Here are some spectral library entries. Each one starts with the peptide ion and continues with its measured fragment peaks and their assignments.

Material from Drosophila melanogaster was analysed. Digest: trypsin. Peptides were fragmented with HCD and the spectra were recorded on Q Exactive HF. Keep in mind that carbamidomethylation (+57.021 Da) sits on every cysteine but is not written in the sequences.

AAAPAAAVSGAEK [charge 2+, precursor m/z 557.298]
81.374 | 1.80
81.379 | 1.56
84.045 | 2.62 = imm. E-H2O
84.081 | 11.10 = imm. K-NH3
86.091 | 1.72
86.097 | 40.06
101.071 | 3.08
115.087 | 40.60 = a2
123.755 | 1.38
126.223 | 1.73
126.279 | 1.52
126.290 | 1.57
129.102 | 24.43 = y1-H2O
130.087 | 13.73 = y1-NH3
131.117 | 3.18
133.061 | 2.03
141.102 | 58.35 = int. AP-CO
141.917 | 1.58
143.081 | 76.71 = b2
143.094 | 3.41
147.100 | 1.84
147.113 | 40.06 = y1
148.428 | 1.27
153.066 | 2.19
154.313 | 2.40
160.775 | 1.60
169.097 | 84.47 = int. AP
175.119 | 2.98
186.122 | 2.49 = a3
197.127 | 1.55
212.139 | 1.57
214.119 | 20.21 = b3
218.618 | 32.10
225.123 | 2.52
226.079 | 1.39
240.134 | 47.78 = int. AAP
242.149 | 8.37 = int. AAV
242.185 | 1.29
244.093 | 3.23
258.144 | 6.27 = y2-H2O
260.196 | 14.93
268.130 | 4.89
269.138 | 6.59
270.146 | 1.91
274.089 | 1.81
276.156 | 3.33 = y2
283.176 | 7.37 = a4
286.137 | 1.22
297.132 | 12.63
298.120 | 1.68
302.772 | 2.04
311.171 | 33.25 = b4
319.194 | 1.60
329.182 | 1.59 = y3-H2O
345.139 | 2.19 = int. SGAE
347.191 | 1.72 = y3
354.130 | 1.88
354.213 | 3.37 = a5
371.193 | 2.35
382.205 | 5.77 = b5
386.201 | 1.57 = y4-H2O
404.213 | 11.15 = y4
410.232 | 7.21
428.231 | 1.62
428.547 | 1.50
450.743 | 100.00 = y10^2+
450.797 | 2.22
453.245 | 2.01 = b6
457.242 | 2.38
486.258 | 3.49 = y11^2+
491.245 | 38.67 = y5
502.271 | 2.42
514.299 | 9.85
554.293 | 2.26
586.281 | 2.28
590.314 | 31.35 = y6
625.327 | 1.91
630.330 | 3.47
661.351 | 45.24 = y7
714.386 | 2.93
732.389 | 81.30 = y8
743.405 | 9.79
754.368 | 2.60
792.655 | 1.54
803.256 | 2.59
803.425 | 65.67 = y9
872.452 | 9.23
873.467 | 3.35
882.473 | 2.10 = y10-H2O
900.478 | 58.74 = y10
971.516 | 3.31 = y11
ID confidence: 0.99

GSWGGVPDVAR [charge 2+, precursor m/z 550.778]
84.045 | 2.01
84.081 | 8.80
86.097 | 27.17
93.433 | 1.14
98.729 | 1.36
99.056 | 1.81
102.056 | 6.78
104.054 | 2.78
109.100 | 1.12
110.072 | 10.39
115.087 | 1.32
116.759 | 1.19
118.933 | 1.43
120.081 | 7.42
129.102 | 10.18
129.520 | 1.40
130.065 | 12.47
130.087 | 1.70
132.081 | 5.03
136.076 | 11.82
143.118 | 2.46
144.078 | 2.34
145.060 | 1.62 = b2
147.113 | 2.02
157.134 | 1.49
159.077 | 2.31
159.092 | 100.00 = imm. W
169.098 | 1.47
169.134 | 24.95 = int. VP-CO
170.060 | 10.48
172.368 | 1.17
175.119 | 17.07 = y1
183.149 | 1.62
186.125 | 1.74
187.087 | 10.27
187.106 | 2.22
197.129 | 8.68 = int. VP
200.873 | 1.24
201.124 | 1.56
213.087 | 6.41 = int. PD
214.120 | 1.68 = int. GGV
215.140 | 5.30
217.376 | 1.20
227.083 | 2.53
246.124 | 1.65 = int. SW-CO
246.155 | 2.05 = y2
247.107 | 2.27
254.150 | 1.86 = int. GVP
256.108 | 4.80 = int. SW-H2O
257.160 | 1.42
274.119 | 1.63 = int. SW
279.156 | 3.24 = y5^2+
284.104 | 7.20
295.118 | 2.56
296.100 | 1.59
301.097 | 1.47
301.129 | 12.48 = int. WGG
302.766 | 3.16
312.155 | 2.59 = int. VPD
313.130 | 8.94 = b3-H2O
345.225 | 32.67 = y3
355.177 | 7.23
358.161 | 1.62
360.222 | 2.09
370.153 | 5.88 = b4-H2O
372.202 | 9.33
383.180 | 2.03
424.101 | 3.08
424.201 | 1.89
445.188 | 1.45 = b5
456.241 | 1.80
470.241 | 7.10 = y9-NH3^2+
481.221 | 1.86
498.247 | 2.97
516.256 | 1.82
519.256 | 2.88
526.241 | 5.97 = b6-H2O
535.264 | 1.77
540.278 | 7.98 = y5-NH3
542.729 | 1.36
557.203 | 2.41
557.304 | 94.92 = y5
617.366 | 2.33
647.309 | 2.66
656.370 | 8.16 = y6
713.395 | 29.74 = y7
759.799 | 2.09
770.258 | 2.67
770.416 | 79.35 = y8
772.431 | 1.89
817.417 | 6.93
902.500 | 7.78
939.476 | 2.31 = y9-NH3
956.477 | 2.21
979.284 | 1.33
1003.546 | 1.38
ID confidence: 0.99

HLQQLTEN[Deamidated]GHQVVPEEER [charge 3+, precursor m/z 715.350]
175.119 | 18.90 = y1
178.134 | 7.90
195.088 | 3.48 = int. GH
197.129 | 2.56 = int. VP
206.129 | 2.20
215.139 | 9.31 = int. LT
216.097 | 2.31
223.155 | 43.92 = a2
240.098 | 2.83
243.132 | 2.38
251.150 | 57.08 = b2
257.125 | 3.00 = int. QQ
260.196 | 2.28
262.139 | 9.52
274.417 | 2.46
293.113 | 2.21
302.775 | 3.78
304.161 | 25.07 = y2
317.958 | 2.02
323.145 | 2.09 = int. GHQ
333.182 | 2.24
352.200 | 2.31 = b6-H2O^2+
353.179 | 2.06
361.198 | 15.44
370.208 | 3.59 = int. LQQ
425.948 | 2.14
426.027 | 2.62
433.202 | 6.74 = y3
435.221 | 2.47
439.248 | 2.07
447.218 | 2.62
457.261 | 3.25
507.266 | 7.77 = b4
520.278 | 13.00
520.761 | 8.87
566.283 | 12.88
580.279 | 10.40 = b10^2+
581.273 | 2.11
588.793 | 13.28
609.321 | 2.73
620.350 | 3.92 = b5
630.311 | 2.60
630.811 | 3.49
635.305 | 2.77 = b11-H2O^2+
642.279 | 8.21
644.307 | 32.98 = b11^2+
659.299 | 100.00 = y5
671.832 | 2.22
680.336 | 4.12
693.840 | 11.44 = b12^2+
697.310 | 2.17
698.330 | 2.95
699.421 | 2.24
703.987 | 2.33
706.857 | 3.44
709.671 | 2.07 = precursor-NH3^3+
743.379 | 2.24 = b13^2+
743.875 | 2.87 = b13^2+ isotope
756.366 | 5.90
758.366 | 42.24 = y6
760.538 | 2.50
770.457 | 2.61
819.386 | 2.77 = y14^2+
857.435 | 54.00 = y7
858.450 | 18.29
864.370 | 2.63
867.451 | 2.55
875.414 | 2.58
892.397 | 2.59
893.426 | 2.73
909.407 | 3.38
924.419 | 3.38
930.426 | 3.72
938.941 | 13.31 = y16-NH3^2+
947.449 | 7.35 = y16^2+
965.468 | 12.01 = b8
967.477 | 4.41 = y8-H2O
968.467 | 10.92 = y8-NH3
985.499 | 34.69 = y8
986.485 | 16.74
988.413 | 2.96
994.490 | 2.70 = a9
1004.483 | 3.88 = b9-H2O
1020.427 | 4.26
1022.487 | 19.58 = b9
1037.452 | 3.17
1039.516 | 3.05
1108.517 | 3.11
1119.505 | 2.41
1150.547 | 2.67
1159.548 | 3.72 = b10
1179.560 | 4.56
1180.580 | 2.34
1189.560 | 2.43
1218.571 | 4.27
1524.707 | 2.36
1525.704 | 2.98
1703.239 | 3.62
1703.691 | 10.36
1704.370 | 4.06
ID confidence: 0.90